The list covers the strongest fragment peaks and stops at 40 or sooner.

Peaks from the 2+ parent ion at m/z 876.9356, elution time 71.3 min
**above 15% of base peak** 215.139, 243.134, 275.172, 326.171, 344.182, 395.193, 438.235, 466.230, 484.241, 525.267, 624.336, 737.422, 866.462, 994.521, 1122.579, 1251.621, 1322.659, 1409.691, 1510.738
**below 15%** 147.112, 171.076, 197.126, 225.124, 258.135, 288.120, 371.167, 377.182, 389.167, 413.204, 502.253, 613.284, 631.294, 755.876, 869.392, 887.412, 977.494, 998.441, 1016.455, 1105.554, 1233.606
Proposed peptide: ELTSAEQQELVSYQK [99%]
Calculated mass: 1751.8578 Da; Share of listed intensity explained: 89%; Bond coverage: 13 of 14; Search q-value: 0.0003; Species: Heligmosomoides polygyrus; Neutral mass: 1751.857 Da; Order not fixed by the main ion series: E1-L2
Fragment matches: 147.11 = y1; 275.17 = y2; 438.24 = y3; 525.27 = y4; 624.34 = y5; 737.42 = y6; 866.46 = y7; 994.52 = y8; 1122.58 = y9; 1251.62 = y10; 1322.66 = y11; 1409.69 = y12; 1510.74 = y13; 755.88 = y13 2+; 243.13 = b2; 344.18 = b3; 502.25 = b5; 631.29 = b6; 887.41 = b8; 1016.46 = b9; 977.49 = y8-NH3; 1105.55 = y9-NH3; 1233.61 = y10-H2O; 225.12 = b2-H2O; 326.17 = b3-H2O; 413.20 = b4-H2O; 484.24 = b5-H2O; 613.28 = b6-H2O; 998.44 = b9-H2O; 215.14 = a2; 288.12 = internal SAE; 389.17 = internal TSAE

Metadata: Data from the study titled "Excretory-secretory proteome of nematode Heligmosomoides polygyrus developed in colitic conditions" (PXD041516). Sample origin: Heligmosomoides polygyrus bakeri. The study compares the excretory-secretory proteins of Heligmosomoides polygyrus bakeri fourth-stage larvae, males and females, that developed in mice with dextran sulphate sodium-induced colitis or in untreated control mice. Larvae were collected six days after infection, cultured by sex, and their secreted proteins identified by LC-MS/MS. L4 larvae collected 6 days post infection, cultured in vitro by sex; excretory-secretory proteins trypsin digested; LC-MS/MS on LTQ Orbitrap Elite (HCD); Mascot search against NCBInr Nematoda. Experimental condition: material: excretory-secretory products; time: L4 stage (6 days post infection). Proteins were digested with trypsin. Note that the instrument was LTQ Orbitrap Elite.